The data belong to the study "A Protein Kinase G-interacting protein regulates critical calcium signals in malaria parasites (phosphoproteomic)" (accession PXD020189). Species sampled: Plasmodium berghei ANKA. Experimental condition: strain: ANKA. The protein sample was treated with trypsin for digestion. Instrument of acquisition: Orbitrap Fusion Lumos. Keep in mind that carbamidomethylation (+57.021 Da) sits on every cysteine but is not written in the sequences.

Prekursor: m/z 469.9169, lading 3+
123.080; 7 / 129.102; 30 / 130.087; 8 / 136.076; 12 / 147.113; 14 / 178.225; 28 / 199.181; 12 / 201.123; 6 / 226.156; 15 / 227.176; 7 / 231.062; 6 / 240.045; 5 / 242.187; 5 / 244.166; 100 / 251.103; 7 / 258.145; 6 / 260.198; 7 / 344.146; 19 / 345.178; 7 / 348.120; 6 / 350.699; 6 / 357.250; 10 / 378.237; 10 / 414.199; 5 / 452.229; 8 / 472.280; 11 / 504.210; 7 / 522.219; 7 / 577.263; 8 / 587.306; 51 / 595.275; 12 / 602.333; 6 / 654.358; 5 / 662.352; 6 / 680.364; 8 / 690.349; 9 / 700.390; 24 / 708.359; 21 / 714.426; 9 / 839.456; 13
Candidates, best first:
#1 TKDYSLIDDIPK: 0.99
Modifications: none
Theoretical neutral mass: 1406.7293 Da
Precursor error: -0.3 ppm
Share of listed intensity explained: 74%
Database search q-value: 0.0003
Order taken from the database: T1-D3, Y4-S5
Peak assignments: y1-H2O+ 129.102, y1-NH3+ 130.087, imm. Y 136.076, y1+ 147.113, int LI-CO 199.181, int SL 201.123, y2-H2O+ 226.156, int LI 227.176, int DD 231.062, y2+ 244.166, int YS 251.103, int IDD 344.146, b3+ 345.178, y6++ 350.699, y3+ 357.250, y4+ 472.280, b5-H2O+ 577.263, y5+ 587.306, b5+ 595.275, a6+ 680.364, b6-H2O+ 690.349, y6+ 700.390, b6+ 708.359